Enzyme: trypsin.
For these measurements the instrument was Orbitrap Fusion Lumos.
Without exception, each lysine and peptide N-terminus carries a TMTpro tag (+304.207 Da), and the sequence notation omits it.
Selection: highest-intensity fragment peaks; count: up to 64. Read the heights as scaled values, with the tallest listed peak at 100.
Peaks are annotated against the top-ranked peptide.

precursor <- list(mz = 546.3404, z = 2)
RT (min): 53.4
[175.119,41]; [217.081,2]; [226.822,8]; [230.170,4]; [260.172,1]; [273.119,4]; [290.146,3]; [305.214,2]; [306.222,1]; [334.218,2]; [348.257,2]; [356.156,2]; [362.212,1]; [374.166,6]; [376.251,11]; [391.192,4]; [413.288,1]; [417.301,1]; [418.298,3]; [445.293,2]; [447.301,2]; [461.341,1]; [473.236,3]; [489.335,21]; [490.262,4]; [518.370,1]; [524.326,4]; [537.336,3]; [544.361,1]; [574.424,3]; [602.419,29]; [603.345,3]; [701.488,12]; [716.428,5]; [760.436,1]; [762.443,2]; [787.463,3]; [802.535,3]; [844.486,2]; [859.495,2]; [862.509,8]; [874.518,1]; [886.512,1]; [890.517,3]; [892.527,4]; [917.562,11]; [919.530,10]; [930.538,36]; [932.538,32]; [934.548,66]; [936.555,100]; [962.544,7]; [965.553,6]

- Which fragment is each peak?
  175.12	y1
290.15	y2
391.19	y3
490.26	y4
603.35	y5
716.43	y6
376.25	b1
489.34	b2
602.42	b3
701.49	b4
802.54	b5
917.56	b6
273.12	y2-NH3
374.17	y3-NH3
473.24	y4-NH3
348.26	a1
461.34	a2
574.42	a3
537.34	parent-H2O²⁺
305.21	whole tag

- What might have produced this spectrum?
  - ALIVTDR | 0.99

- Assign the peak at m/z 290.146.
  The ion at m/z 290.146 is y2, corresponding to the last 2 residues (DR), charge 1+.

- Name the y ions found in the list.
  y1, y2, y3, y4, y5 and y6.

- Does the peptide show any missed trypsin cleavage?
  Missed cleavages: none.

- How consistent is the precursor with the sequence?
  Taking 546.3408 as the calculated m/z, the error equals -0.8 ppm.